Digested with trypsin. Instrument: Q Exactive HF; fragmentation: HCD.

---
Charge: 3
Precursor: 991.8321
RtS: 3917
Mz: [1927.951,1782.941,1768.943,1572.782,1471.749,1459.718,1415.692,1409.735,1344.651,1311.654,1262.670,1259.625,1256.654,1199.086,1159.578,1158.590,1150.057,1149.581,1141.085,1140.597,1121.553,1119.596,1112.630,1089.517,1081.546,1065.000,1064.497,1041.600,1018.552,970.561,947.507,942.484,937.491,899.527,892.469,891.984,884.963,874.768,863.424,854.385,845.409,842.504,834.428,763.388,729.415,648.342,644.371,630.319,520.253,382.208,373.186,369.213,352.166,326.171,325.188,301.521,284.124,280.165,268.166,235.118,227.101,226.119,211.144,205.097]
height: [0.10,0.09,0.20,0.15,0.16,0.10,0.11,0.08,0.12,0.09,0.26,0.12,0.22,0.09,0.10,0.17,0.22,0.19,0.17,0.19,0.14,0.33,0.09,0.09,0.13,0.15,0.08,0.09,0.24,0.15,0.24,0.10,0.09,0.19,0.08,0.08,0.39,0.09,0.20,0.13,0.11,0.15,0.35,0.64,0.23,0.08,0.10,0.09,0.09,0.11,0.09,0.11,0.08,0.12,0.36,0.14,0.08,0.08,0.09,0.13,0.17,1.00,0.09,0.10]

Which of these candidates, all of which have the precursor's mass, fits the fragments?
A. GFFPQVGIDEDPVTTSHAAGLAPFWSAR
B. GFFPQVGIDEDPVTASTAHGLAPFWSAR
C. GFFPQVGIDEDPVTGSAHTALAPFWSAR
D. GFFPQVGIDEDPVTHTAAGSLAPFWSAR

Chosen: C (GFFPQVGIDEDPVTGSAHTALAPFWSAR). b and y ions matched in the spectrum: 14 for A, 14 for B, 17 for C and 14 for D.

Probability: 90%
Ions assigned:
y6	763.388
y17++	884.963
int. PQV	325.188
y7	834.428
y10	1119.596
y9	1018.552
y8	947.507
y11	1256.654
y17	1768.943
y22++	1149.581
y14	1471.749
y20++ 13C	1065.000
y15	1572.782
int. PQVG	382.208
b2	205.097
y18++	942.484
y23++	1199.086
y25++	1311.654
y25+++	874.768
int. FFPQ	520.253
int. FPQ	373.186
y20++	1064.497
b3	352.166